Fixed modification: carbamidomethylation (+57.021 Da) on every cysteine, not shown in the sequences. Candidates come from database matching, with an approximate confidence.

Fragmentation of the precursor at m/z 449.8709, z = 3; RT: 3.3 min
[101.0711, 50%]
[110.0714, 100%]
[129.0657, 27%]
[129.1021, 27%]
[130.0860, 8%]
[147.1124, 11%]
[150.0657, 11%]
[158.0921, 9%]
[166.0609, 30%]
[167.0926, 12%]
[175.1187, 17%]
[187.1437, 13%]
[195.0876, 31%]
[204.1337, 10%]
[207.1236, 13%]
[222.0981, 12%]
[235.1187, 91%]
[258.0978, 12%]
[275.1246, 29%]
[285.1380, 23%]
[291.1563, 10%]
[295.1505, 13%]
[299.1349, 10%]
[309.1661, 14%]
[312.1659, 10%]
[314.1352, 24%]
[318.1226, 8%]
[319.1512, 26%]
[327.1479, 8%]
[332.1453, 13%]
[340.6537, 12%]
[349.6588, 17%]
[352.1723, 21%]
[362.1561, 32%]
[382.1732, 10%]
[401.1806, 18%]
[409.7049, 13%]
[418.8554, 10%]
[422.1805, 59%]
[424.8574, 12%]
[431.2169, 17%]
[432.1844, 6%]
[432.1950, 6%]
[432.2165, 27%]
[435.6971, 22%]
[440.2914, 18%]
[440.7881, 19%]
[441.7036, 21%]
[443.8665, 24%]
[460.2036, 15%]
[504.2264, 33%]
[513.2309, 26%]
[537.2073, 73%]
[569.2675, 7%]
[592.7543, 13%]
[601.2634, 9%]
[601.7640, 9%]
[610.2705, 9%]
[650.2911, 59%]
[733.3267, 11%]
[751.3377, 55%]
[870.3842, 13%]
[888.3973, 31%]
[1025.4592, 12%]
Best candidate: GAGHHHTLDSCR
Conf.: high
Not ruled out: none found
Chemical formula: C53H82N22O18S; Precursor mass error: +0.8 ppm; Matched intensity: 56%; Cleavages seen: 8 of 11; Measured neutral mass: 1346.591 Da; Order not fixed by the main ion series: G1-A2, G3-H4, S10-C11
Annotated peaks: 101.0711 a2, 110.0714 imm H, 129.0657 b2, 158.0921 a3, 167.0926 GH-CO internal, 175.1187 y1, 195.0876 GH internal, 275.1246 HH internal, 299.1349 b6²⁺, 318.1226 y2-NH3, 332.1453 GHH internal, 340.6537 b7-H2O²⁺, 349.6588 b7²⁺, 422.1805 y3, 435.6971 y7-H2O²⁺, 443.8665 p-H2O³⁺, 460.2036 b5, 504.2264 y8-H2O²⁺, 513.2309 y8²⁺, 537.2073 y4, 601.2634 y10-H2O²⁺, 601.7640 y10-NH3²⁺, 610.2705 y10²⁺, 650.2911 y5, 733.3267 y6-H2O, 751.3377 y6, 870.3842 y7-H2O, 888.3973 y7, 1025.4592 y8

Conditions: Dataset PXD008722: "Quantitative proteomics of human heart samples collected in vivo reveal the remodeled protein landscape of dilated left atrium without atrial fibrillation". Sample source (organism): Homo sapiens. Enzymatic digestion was performed using trypsin. Data were collected with HCD fragmentation on Q Exactive.